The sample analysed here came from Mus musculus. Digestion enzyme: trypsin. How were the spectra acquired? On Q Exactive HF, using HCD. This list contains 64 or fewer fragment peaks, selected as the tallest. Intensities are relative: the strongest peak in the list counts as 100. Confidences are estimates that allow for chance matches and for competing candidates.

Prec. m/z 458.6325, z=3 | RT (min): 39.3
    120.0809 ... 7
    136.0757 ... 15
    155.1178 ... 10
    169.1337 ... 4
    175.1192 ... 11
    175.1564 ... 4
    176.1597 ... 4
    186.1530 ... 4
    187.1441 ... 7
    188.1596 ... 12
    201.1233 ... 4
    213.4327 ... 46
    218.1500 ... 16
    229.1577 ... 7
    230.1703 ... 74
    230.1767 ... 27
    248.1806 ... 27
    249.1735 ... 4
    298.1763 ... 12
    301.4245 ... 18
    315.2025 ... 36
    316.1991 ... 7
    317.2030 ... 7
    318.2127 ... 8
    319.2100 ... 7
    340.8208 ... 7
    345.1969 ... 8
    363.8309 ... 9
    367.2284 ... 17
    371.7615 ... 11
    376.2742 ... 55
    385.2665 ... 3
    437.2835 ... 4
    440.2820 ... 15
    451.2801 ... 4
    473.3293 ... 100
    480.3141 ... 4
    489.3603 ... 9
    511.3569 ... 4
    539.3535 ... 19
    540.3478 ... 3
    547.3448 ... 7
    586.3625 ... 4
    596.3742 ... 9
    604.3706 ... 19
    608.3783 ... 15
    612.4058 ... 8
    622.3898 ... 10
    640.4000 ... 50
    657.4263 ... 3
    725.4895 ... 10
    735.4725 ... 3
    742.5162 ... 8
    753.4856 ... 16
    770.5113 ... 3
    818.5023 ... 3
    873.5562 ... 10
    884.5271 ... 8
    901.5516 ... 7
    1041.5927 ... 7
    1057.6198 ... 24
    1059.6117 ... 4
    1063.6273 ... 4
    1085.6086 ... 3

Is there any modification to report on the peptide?
Yes; a TMT 6/10/11-plex tag on the N-terminus and a TMT 6/10/11-plex tag on K8.

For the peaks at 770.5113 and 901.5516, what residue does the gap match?
Between the peaks lies a gap of 131.0403, matching methionine (M), for which the residue mass is 131.0405.

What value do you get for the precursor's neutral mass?
1372.876 Da, i.e. (m/z − 1.00728) × 3.

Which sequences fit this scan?
#1 [+229.1629]-SIARLMPK[+229.1629], probability 90%

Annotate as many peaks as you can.
m/z 376.27: y1
m/z 473.33: y2
m/z 604.37: y3
m/z 873.56: y5
m/z 437.28: y5++
m/z 317.20: b1
m/z 657.43: b4
m/z 770.51: b5
m/z 901.55: b6
m/z 451.28: b6++
m/z 586.36: y3-H2O
m/z 640.40: b4-NH3
m/z 753.49: b5-NH3
m/z 884.53: b6-NH3
m/z 742.52: a5
m/z 230.17: intact tag

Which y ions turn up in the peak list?
y1, y2, y3 and y5.

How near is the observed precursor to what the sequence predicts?
The computed m/z is 458.6283; the error is therefore +9.2 ppm.

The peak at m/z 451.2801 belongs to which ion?
m/z 451.2801 is due to b6++, that is, the first 6 residues (SIARLM), charge 2+.

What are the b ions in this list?
b1, b4, b5 and b6.